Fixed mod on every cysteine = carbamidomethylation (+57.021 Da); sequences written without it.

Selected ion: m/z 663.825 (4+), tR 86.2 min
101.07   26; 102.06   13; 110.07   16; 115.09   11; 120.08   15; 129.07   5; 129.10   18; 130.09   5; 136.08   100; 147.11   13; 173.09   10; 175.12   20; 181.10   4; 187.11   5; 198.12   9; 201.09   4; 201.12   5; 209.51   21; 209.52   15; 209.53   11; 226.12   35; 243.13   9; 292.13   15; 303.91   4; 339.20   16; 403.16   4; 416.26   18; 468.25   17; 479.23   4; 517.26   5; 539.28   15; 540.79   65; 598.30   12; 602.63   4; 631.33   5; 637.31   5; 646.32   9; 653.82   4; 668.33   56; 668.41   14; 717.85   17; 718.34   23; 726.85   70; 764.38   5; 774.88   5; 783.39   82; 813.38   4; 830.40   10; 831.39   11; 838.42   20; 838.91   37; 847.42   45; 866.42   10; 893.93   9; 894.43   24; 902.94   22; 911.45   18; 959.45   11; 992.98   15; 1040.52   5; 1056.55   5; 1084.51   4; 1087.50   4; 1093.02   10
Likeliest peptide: PQLEAEYQQLQEDHQRQDQLR (very high)
Formula: C111H174N36O40
Calculated monoisotopic mass: 2651.2688 Da
Intensity explained: 77%
Cleavages seen: 13 of 20
Protein's organism: Homo sapiens
Residues whose order the peaks leave open: P1-Q2, Q11-E12, H14-D18, Q19-L20
Fragment matches: {"175.12": "y1", "416.26": "y3", "540.79": "y8++", "598.30": "y9++", "726.85": "y11++", "783.39": "y12++", "847.42": "y13++", "911.45": "y14++", "992.98": "y15++", "1093.02": "y17++", "226.12": "b2", "339.20": "b3", "468.25": "b4", "539.28": "b5", "668.33": "b6", "831.39": "b7", "959.45": "b8", "1087.50": "b9", "653.82": "y10-H2O++", "717.85": "y11-H2O++", "718.34": "y11-NH3++", "774.88": "y12-NH3++", "838.42": "y13-H2O++", "838.91": "y13-NH3++", "902.94": "y14-NH3++", "1084.51": "y17-NH3++", "813.38": "b7-H2O", "198.12": "a2", "173.09": "internal EA-CO", "201.09": "internal EA", "243.13": "internal LE", "292.13": "internal YQ", "101.07": "Q immonium", "102.06": "E immonium", "110.07": "H immonium", "136.08": "Y immonium"}

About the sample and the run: The sample was obtained from Homo sapiens. The sample: material: stimulated saliva; extract: LysC and trypsin digest; method: nano-LC C18 reversed phase, Q Exactive HF, top12 DDA HCD. Peptide fragmentation: HCD.